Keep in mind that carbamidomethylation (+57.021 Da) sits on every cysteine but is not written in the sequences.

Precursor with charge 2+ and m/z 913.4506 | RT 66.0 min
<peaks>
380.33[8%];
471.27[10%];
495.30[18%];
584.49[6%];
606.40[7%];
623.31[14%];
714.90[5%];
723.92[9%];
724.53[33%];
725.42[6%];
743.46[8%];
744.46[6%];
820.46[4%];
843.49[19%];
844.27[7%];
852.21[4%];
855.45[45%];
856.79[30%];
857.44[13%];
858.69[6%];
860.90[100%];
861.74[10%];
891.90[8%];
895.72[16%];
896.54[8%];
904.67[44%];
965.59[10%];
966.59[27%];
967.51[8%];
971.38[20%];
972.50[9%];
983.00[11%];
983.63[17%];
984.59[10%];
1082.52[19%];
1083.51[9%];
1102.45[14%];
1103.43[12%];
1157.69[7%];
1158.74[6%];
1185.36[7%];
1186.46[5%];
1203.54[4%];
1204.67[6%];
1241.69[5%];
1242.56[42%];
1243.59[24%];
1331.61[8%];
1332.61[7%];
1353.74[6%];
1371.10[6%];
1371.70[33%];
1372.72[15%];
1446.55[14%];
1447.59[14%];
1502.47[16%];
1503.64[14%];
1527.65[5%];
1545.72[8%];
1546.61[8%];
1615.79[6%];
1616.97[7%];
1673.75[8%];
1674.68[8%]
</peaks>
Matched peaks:
380.33 y3
495.30 y4
623.31 y5
724.53 y6
855.45 y7
983.63 y8
1082.52 y9
1242.56 y10
1371.70 y11
1502.47 y12
1615.79 y13
856.79 y14(2+)
584.49 b5
843.49 b7
971.38 b8
1102.45 b9
1203.54 b10
1331.61 b11
1446.55 b12
1545.72 b13
1673.75 b14
606.40 y5-NH3
965.59 y8-H2O
1353.74 y11-H2O
1185.36 b10-H2O
1527.65 b13-H2O
904.67 parent-H2O(2+)
725.42 y6 iso1
972.50 b8 iso1
984.59 y8 iso1
1083.51 y9 iso1
1103.43 b9 iso1
1243.59 y10 iso1
1332.61 b11 iso1
1372.72 y11 iso1
1447.59 b12 iso1
1503.64 y12 iso1
1546.61 b13 iso1
1616.97 y13 iso1
1674.68 b14 iso1
Peptide: LPLMECVQMTQDVQK[Label:13C(6)], 99%
Modifications: a heavy SILAC label on K15
Bonds covered: 14 of 14
Protein match: ATP-dependent 6-phosphofructokinase, platelet type (Pfkp, Q9WUA3)
Location: 354-368
Precursor neutral mass: 1824.887 Da

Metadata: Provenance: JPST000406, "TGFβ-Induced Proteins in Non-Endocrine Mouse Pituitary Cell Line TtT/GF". Material from Mus musculus was analysed. Sample details: strain: TtT/GF; material: cultured cells; silac mix: vehicle (light) and SB431542 TGFβ receptor I inhibitor (heavy); fraction: fraction 3. Protein digestion was performed with trypsin. The mass spectrometer was LTQ Orbitrap. Fragment tolerance: 0.5 m/z.